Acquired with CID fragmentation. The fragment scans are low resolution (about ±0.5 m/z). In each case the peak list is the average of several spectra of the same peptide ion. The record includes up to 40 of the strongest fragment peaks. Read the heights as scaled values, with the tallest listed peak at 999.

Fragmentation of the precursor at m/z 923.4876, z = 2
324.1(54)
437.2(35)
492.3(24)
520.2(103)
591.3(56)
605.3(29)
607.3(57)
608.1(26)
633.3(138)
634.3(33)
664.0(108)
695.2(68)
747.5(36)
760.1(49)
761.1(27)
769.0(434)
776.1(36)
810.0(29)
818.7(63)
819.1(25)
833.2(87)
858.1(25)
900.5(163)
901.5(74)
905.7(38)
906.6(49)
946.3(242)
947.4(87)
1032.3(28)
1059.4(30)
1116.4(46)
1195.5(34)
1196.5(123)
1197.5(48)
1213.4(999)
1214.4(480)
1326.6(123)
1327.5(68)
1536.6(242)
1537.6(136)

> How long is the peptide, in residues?
The peptide is 17 residues long.

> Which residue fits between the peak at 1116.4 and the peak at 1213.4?
For a gap of 97.0, the match is proline (P), with residue mass 97.1.

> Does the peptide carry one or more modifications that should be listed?
No modifications to list.

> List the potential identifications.
* IPVPILPGLPMNNHGNY: confident

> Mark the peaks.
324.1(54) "unassigned"
437.2(35) "unassigned"
492.3(24) "a5"
520.2(103) "b5"
591.3(56) "unassigned"
605.3(29) "a6"
607.3(57) "y11^2"
608.1(26) "unassigned"
633.3(138) "b6"
634.3(33) "b6 iso1"
664.0(108) "y12^2"
695.2(68) "unassigned"
747.5(36) "b14^2"
760.1(49) "unassigned"
761.1(27) "unassigned"
769.0(434) "y14^2"
776.1(36) "unassigned"
810.0(29) "unassigned"
818.7(63) "unassigned"
819.1(25) "unassigned"
833.2(87) "b16^2"
858.1(25) "unassigned"
900.5(163) "b9"
901.5(74) "b9 iso1"
905.7(38) "unassigned"
906.6(49) "unassigned"
946.3(242) "y8"
947.4(87) "y8 iso1"
1032.3(28) "unassigned"
1059.4(30) "y9"
1116.4(46) "y10"
1195.5(34) "y11-H2O"
1196.5(123) "y11-NH3"
1197.5(48) "y11-NH3 iso1"
1213.4(999) "y11"
1214.4(480) "y11 iso1"
1326.6(123) "y12"
1327.5(68) "y12 iso1"
1536.6(242) "y14"
1537.6(136) "y14 iso1"